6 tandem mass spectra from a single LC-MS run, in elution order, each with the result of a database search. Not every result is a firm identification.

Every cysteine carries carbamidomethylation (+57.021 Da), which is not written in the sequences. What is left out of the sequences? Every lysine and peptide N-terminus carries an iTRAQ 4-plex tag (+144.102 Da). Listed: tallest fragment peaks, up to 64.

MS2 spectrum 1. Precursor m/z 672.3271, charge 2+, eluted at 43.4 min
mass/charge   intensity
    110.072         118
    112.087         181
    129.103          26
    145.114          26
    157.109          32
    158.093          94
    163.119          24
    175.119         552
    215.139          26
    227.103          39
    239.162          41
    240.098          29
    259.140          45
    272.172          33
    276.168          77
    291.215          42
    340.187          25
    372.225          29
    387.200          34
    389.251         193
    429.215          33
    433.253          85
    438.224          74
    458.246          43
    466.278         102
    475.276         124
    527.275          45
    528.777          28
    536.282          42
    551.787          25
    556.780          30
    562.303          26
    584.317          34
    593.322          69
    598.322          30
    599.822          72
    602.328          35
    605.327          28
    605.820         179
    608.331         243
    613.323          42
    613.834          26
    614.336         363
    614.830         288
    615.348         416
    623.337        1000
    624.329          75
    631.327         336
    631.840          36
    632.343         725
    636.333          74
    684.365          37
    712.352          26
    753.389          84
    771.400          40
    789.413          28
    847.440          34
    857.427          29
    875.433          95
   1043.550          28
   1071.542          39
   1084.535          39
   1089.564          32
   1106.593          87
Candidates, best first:
1) SSRSS[+79.9663]PELTR 99%
Modified residues: phosphorylation on S5 | Molecular formula: C48[13C]3H91N17[15N]O22P | Share of listed intensity explained: 49% | Species: Mus musculus
Peak annotations: 112.087: Imm-R-NH3; 157.109: y1-H2O; 158.093: y1-NH3; 175.119: y1; 215.139: internal LT; 227.103: internal PE; 259.140: y2-NH3; 276.168: y2; 340.187: internal PEL; 372.225: y3-NH3; 389.251: y3; 429.215: b7-H3PO4 2+; 458.246: b3-NH3; 475.276: b3; 536.282: b9-H3PO4 2+; 562.303: b4; 598.322: y5-NH3; 615.348: y5; 623.337: parent-H3PO4 2+; 631.327: b5-H3PO4; 684.365: y6-H3PO4; 771.400: y7-H3PO4; 857.427: b7-H3PO4

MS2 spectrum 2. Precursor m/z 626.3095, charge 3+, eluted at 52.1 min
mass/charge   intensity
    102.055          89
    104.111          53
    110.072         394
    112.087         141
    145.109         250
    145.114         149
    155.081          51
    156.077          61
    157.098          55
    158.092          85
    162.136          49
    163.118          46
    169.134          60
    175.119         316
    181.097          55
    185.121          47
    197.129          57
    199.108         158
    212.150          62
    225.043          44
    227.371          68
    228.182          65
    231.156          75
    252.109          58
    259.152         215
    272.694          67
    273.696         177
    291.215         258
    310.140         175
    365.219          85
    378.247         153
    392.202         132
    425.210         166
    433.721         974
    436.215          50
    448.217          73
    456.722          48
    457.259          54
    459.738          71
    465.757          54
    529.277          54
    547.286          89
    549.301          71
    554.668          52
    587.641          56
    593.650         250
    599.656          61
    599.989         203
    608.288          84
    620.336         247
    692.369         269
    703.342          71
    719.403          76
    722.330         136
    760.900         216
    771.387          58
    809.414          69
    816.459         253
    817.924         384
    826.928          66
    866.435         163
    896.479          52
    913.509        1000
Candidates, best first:
1) NHSGSRT[+79.9663]PPVALSSSR 95%
Modified residues: phosphorylation on T7 | Molecular formula: C71[13C]3H126N26[15N]O28P | Share of listed intensity explained: 59% | Species: Mus musculus
Peak annotations: 110.072: Imm-H; 112.087: Imm-R-NH3; 145.109: cleaved tag; 158.092: y1-NH3; 169.134: internal PV-CO; 175.119: y1; 197.129: internal PV; 231.156: a1; 259.152: b1; 365.219: internal PPVA; 392.202: b6 2+; 433.721: b7-H3PO4 2+; 436.215: y4; 457.259: y9 2+; 549.301: y5; 593.650: parent-H3PO4 3+; 620.336: y6; 692.369: y14-H3PO4 2+; 719.403: y7; 760.900: y15-H3PO4 2+; 816.459: y8; 866.435: b7-H3PO4; 896.479: y9-NH3; 913.509: y9

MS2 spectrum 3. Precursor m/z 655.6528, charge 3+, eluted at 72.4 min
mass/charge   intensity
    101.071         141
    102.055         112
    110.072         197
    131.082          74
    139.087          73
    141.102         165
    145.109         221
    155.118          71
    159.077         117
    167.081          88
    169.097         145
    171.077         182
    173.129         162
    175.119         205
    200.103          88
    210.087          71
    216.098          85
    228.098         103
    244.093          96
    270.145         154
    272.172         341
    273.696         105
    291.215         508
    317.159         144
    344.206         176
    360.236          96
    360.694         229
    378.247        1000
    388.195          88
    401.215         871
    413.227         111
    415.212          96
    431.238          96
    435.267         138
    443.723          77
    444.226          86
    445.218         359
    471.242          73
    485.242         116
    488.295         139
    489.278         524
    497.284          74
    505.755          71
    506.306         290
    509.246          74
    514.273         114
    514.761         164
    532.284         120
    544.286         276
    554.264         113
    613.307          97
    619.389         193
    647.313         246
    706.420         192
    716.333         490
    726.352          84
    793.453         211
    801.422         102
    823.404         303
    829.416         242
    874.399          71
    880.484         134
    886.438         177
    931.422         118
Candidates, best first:
1) AQSTDS[+79.9663]LGTSSSLQSK 99%
Modified residues: phosphorylation on S6 | Molecular formula: C71[13C]6H134N21[15N]2O34P | Share of listed intensity explained: 48% | Species: Mus musculus
Peak annotations: 101.071: Imm-Q; 131.082: internal GT-CO; 145.109: cleaved tag; 159.077: internal GT; 216.098: internal QS; 291.215: y1; 344.206: b2; 360.236: y2-H2O; 378.247: y2; 413.227: b3-H2O; 431.238: b3; 488.295: y3-H2O; 489.278: y3-NH3; 506.306: y3; 514.273: b4-H2O; 532.284: b4; 619.389: y4; 647.313: b5; 706.420: y5; 716.333: b6-H3PO4; 793.453: y6; 829.416: b7-H3PO4; 880.484: y7; 886.438: b8-H3PO4

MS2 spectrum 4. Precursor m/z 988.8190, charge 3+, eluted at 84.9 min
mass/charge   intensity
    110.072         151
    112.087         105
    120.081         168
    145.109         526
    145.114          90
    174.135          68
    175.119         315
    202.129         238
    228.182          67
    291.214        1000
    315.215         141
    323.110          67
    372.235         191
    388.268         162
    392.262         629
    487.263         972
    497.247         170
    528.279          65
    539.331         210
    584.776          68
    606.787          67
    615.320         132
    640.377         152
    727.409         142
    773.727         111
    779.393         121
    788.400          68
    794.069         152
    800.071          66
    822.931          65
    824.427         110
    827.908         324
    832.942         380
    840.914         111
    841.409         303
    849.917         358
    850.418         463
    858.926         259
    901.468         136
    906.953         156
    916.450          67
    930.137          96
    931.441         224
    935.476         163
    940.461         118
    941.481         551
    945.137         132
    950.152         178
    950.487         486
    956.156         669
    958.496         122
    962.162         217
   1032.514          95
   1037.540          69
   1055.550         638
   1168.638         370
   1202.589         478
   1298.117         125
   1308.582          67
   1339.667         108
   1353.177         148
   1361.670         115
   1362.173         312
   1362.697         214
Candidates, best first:
1) GLGDQSSSRTS[+79.9663]PGRADLPGSSSTFTK 85%
2) GLGDQS[+79.9663]SSRTSPGRADLPGSSSTFTK 10%
Positional isomers that this scan does not fully resolve.
Modified residues: phosphorylation on S11 | Molecular formula: C114[13C]6H199N36[15N]2O47P | Share of listed intensity explained: 63% | Species: Mus musculus
Peak annotations under the best match: 112.087: Imm-R-NH3; 120.081: Imm-F; 145.109: cleaved tag; 174.135: a1; 202.129: b1; 291.214: y1; 315.215: b2; 372.235: b3; 392.262: y2; 487.263: b4; 497.247: internal PGRAD; 528.279: y9 2+; 539.331: y3; 615.320: b5; 640.377: y4; 727.409: y5; 824.427: y15-NH3 2+; 832.942: y15 2+; 849.917: b16-H3PO4 2+; 850.418: b16-H3PO4 2+ isotope; 901.468: y7; 916.450: y16 2+; 941.481: y8-NH3; 956.156: parent-H3PO4 3+; 958.496: y8; 1032.514: b9; 1037.540: y9-H2O; 1055.550: y9; 1168.638: y10; 1202.589: b11-H3PO4

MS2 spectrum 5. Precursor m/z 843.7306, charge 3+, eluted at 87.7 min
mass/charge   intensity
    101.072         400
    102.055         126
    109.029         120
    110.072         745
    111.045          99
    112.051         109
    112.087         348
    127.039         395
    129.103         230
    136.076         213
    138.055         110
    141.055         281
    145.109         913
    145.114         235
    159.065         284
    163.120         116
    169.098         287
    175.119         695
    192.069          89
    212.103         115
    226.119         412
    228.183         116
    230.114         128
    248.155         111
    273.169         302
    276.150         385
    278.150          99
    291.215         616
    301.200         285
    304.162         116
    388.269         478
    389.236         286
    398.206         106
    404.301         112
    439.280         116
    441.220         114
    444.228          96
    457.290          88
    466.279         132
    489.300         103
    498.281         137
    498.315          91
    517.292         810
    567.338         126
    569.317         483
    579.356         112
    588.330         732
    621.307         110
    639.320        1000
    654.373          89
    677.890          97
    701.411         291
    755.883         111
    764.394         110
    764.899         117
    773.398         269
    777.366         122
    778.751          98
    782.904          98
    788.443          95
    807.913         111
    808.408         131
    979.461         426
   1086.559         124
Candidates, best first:
1) MLQAISPKQS[+79.9663]PSSS[+79.9663]PTHER 75%
2) MLQAISPKQS[+79.9663]PS[+79.9663]SSPTHER 10%
3) MLQAISPKQS[+79.9663]PSS[+79.9663]SPTHER 5%
4) MLQAIS[+79.9663]PKQSPSSS[+79.9663]PTHER 5%
Positional isomers that this scan does not fully resolve.
Species: Mus musculus
Peak annotations under the best match: 101.072: Imm-Q; 102.055: Imm-E; 110.072: Imm-H; 112.087: Imm-R-NH3; 145.109: cleaved tag; 175.119: y1; 248.155: a1; 276.150: b1; 304.162: y2; 389.236: b2; 439.280: internal SPK-H2O; 441.220: y3; 457.290: internal SPK; 489.300: a3; 498.315: internal PKQ; 517.292: b3; 579.356: b8 2+; 588.330: b4; 621.307: y5-H2O; 639.320: y5; 677.890: b10-H3PO4 2+; 701.411: b5; 788.443: b6; 979.461: y9-H3PO4

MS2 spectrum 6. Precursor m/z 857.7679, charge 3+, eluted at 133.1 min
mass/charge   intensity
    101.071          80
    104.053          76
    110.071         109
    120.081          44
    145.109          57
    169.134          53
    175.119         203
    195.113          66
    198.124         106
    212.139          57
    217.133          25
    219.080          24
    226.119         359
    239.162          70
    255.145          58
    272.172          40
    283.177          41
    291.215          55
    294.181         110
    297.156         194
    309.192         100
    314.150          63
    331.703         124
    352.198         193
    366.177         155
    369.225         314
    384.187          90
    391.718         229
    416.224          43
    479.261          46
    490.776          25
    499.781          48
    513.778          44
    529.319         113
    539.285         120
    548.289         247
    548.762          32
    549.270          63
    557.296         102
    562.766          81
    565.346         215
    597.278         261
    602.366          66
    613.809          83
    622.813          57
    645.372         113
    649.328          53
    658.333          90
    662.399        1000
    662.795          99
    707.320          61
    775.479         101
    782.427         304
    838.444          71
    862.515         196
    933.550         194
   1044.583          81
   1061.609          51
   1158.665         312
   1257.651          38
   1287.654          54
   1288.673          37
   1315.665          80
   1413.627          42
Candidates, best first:
1) VERPSS[+79.9663]PFSMAPQASLPPVPPR 90%
2) VERPS[+79.9663]SPFSMAPQASLPPVPPR 10%
Positional isomers that this scan does not fully resolve.
Modified residues: phosphorylation on S6 | Molecular formula: C109[13C]3H180N30[15N]O34PS | Share of listed intensity explained: 78% | Species: Mus musculus
Peak annotations under the best match: 101.071: Imm-Q; 104.053: Imm-M; 120.081: Imm-F; 145.109: cleaved tag; 175.119: y1; 195.113: internal PP; 198.124: internal PQ-CO; 219.080: internal SM; 226.119: internal PQ; 255.145: y2-NH3; 272.172: y2; 283.177: y5 2+; 294.181: internal PPV; 297.156: internal APQ; 331.703: y6 2+; 352.198: y3-NH3; 369.225: y3; 384.187: internal PQAS; 391.718: b6-H3PO4 2+; 513.778: b8-H3PO4 2+; 529.319: b3; 557.296: b9-H3PO4 2+; 562.766: b8 2+; 565.346: y5; 597.278: b9-H2O 2+; 622.813: b10-H3PO4 2+; 645.372: y6-NH3; 658.333: b11-H3PO4 2+; 662.399: y6; 662.795: b10-H2O 2+; 707.320: b11 2+; 775.479: y7; 782.427: b6-H3PO4; 862.515: y8; 933.550: y9; 1044.583: y10-NH3; 1061.609: y10; 1158.665: y11; 1315.665: b11-H3PO4; 1413.627: b11

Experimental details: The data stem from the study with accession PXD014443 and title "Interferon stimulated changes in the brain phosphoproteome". The sample analysed here came from Mus musculus. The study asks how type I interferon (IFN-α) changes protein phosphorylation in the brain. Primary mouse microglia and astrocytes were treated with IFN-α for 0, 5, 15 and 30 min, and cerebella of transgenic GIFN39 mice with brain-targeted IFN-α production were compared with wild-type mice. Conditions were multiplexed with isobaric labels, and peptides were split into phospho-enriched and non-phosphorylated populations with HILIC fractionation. Experimental condition: material: primary astrocytes; extract: singly phosphorylated peptides; fraction: 2. The protease here was trypsin. Instrument | Q Exactive.